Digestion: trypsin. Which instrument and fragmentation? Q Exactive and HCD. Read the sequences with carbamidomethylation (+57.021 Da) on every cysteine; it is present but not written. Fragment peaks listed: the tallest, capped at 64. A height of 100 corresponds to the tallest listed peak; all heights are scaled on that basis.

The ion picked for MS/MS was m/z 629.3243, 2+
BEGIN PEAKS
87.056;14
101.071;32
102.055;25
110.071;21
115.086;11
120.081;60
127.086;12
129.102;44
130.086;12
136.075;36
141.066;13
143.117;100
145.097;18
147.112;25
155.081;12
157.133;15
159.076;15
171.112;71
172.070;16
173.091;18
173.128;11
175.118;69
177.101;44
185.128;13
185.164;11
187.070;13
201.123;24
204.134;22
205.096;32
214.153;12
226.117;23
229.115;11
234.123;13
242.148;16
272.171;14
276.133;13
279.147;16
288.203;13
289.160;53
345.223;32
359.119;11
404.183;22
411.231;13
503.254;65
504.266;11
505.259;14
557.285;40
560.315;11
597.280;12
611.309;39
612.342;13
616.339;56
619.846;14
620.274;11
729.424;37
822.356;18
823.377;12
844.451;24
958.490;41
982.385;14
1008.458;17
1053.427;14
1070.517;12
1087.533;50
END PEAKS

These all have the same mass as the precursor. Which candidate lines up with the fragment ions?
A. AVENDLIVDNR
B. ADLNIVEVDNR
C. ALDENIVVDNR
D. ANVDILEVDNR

Answer: A
Matches among the b and y ions: 10 for A, 7 for B, 6 for C and 4 for D.

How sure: 99%
Peak assignments: 175.118: y1 | 289.160: y2 | 404.183: y3 | 503.254: y4 | 616.339: y5 | 729.424: y6 | 844.451: y7 | 958.490: y8 | 1087.533: y9 | 171.112: b2 | 1070.517: y9-NH3 | 143.117: a2 | 359.119: internal END | 87.056: imm(N) | 102.055: imm(E)